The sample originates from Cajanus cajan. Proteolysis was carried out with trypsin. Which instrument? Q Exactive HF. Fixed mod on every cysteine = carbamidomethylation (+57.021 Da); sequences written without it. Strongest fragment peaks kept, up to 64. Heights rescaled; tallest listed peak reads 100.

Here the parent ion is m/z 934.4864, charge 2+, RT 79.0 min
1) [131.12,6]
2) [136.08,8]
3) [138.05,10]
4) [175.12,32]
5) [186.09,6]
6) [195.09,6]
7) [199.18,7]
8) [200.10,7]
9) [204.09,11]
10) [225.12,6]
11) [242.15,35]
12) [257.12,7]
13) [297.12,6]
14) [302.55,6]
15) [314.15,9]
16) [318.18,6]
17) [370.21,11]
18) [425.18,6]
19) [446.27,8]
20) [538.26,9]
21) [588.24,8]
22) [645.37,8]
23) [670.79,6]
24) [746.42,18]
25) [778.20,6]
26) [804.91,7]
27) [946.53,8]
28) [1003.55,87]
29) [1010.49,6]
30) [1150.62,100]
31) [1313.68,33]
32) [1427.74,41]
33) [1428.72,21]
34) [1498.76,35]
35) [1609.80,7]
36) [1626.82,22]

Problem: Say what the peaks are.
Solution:
175.12 → y1 +R
446.27 → y4 +SAI
645.37 → y6 +QA
746.42 → y7 +T
946.53 → y9 +SL
1003.55 → y10 +G
1150.62 → y11 +F
1313.68 → y12 +Y
1427.74 → y13 +N
1498.76 → y14 +A
1626.82 → y15 +Q
242.15 → b2 +IQ
370.21 → b3 +Q
1609.80 → y15-NH3
804.91 → y15-H2O^2
225.12 → b2-NH3
538.26 → b5-NH3
186.09 → int(AN)
200.10 → int(QA)
257.12 → int(QQ)
314.15 → int(QAN)
136.08 → Imm-Y

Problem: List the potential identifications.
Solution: {"IQQANYFGSLTQASAIR": "near certain, 99%"}

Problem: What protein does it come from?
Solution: inositol-3-phosphate synthase (KK1_033230, A0A151RRN4), residues 96 to 112; the same sequence is also encoded elsewhere (other genes: 1).

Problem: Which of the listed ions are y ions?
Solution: y1, y4, y6, y7, y9, y10, y11, y12, y13, y14 and y15.